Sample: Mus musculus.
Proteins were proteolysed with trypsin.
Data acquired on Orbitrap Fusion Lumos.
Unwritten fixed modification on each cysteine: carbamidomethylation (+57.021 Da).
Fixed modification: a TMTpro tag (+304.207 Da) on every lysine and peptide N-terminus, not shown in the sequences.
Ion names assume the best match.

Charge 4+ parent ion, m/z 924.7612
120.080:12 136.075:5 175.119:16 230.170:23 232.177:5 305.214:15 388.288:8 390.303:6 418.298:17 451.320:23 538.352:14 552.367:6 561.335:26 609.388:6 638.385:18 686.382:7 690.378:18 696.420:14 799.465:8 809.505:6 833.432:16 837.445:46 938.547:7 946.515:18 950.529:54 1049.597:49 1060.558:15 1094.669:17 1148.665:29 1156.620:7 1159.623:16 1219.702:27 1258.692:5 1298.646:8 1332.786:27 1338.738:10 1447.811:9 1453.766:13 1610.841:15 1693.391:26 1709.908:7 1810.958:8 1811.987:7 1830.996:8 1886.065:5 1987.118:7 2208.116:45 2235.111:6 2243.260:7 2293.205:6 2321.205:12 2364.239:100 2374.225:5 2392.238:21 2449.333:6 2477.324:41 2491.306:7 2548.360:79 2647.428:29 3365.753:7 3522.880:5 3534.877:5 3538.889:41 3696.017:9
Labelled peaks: y1 +R 175.119, y5 561.335, y6 +E 690.378, y7 +F 837.445, y8 +L 950.529, y9 +V 1049.597, y10 +V 1148.665, y11 +A 1219.702, y12 +L 1332.786, y13 +D 1447.811, y14 +M(diox) 1610.841, y15 +V 1709.908, y16 +T 1810.958, y17 +K 2243.260, b1 +I 418.298, b4 +KED 1094.669, b6 +ED 1338.738, b7 +D 1453.766, b8 +K 1886.065, b9 +T 1987.118, b12 +VM(diox)D 2364.239, b13 +L 2477.324, b14 +A 2548.360, b15 +V 2647.428, a1 390.303, a13 2449.333, prec 3696.017, imm F 120.080, intact tag 305.214
Putative peptide: IKEDEDDKTVM(diox)DLAVVLFETATLR
Reliability: 90%
Chemical formula: C144[13C]21H274N32[15N]6O53S
Theoretical neutral mass: 3695.0161 Da
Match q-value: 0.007
Protein: Endoplasmin (Hsp90b1, P08113)
Residues: 701-724
Order not fixed by the main ion series: K2-D4, E5-D6, T20-L23